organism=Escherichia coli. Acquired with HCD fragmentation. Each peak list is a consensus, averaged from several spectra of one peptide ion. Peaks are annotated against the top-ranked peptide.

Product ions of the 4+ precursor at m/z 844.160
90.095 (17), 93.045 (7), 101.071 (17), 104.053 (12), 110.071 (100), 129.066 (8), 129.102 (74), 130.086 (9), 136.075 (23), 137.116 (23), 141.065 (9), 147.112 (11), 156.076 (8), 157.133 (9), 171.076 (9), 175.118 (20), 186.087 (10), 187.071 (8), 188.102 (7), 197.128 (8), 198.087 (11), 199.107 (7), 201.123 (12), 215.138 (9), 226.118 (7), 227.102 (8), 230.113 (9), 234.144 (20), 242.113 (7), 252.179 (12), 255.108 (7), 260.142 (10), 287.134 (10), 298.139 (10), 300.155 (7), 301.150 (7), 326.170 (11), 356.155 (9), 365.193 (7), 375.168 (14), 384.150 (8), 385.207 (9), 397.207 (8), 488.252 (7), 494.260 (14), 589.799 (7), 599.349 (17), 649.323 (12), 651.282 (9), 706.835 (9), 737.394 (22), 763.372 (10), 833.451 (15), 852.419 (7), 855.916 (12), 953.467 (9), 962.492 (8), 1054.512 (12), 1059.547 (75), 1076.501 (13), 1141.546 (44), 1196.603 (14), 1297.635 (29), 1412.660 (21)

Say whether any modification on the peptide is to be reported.
The answer is no.

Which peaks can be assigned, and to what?
y1 +K at 147.112, y2 +S at 234.144, y3 +Y at 397.207, y3^2 at 199.107, y4 +P at 494.260, y6 +RS at 737.394, y7 +D at 852.419, y8 +T at 953.467, y9 +T at 1054.512, y10 +S at 1141.546, y12 +GV at 1297.635, y12^2 at 649.323, y13 +D at 1412.660, y13^2 at 706.835, y14^2 +I at 763.372, y17^2 +GGA at 855.916, b2 +MK at 260.142, b3 +D at 375.168, b4 +L at 488.252, b10 at 1076.501, y1-18 at 129.102, y1-17 at 130.086, internal GGA at 186.087, internal TGGA at 287.134, internal AID at 300.155, internal TQA at 301.150, internal IDGV at 385.207, imm. Q at 101.071, imm. M at 104.053, imm. Y at 136.075

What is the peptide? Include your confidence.
MKDLSSNTQALTGTNTGGAIDGVSTTDRSPYSK
Certainty: 99%
Other candidates: none

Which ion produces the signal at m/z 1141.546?
The m/z 1141.546 peak is y10, meaning the last 10 residues (STTDRSPYSK), charge 1+.

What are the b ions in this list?
b2, b3, b4 and b10.

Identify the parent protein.
Ferrienterobactin receptor (fepA, P05825), residues 396 to 428.

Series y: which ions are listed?
y1, y2, y3, y4, y6, y7, y8, y9, y10, y12, y13, y14 and y17.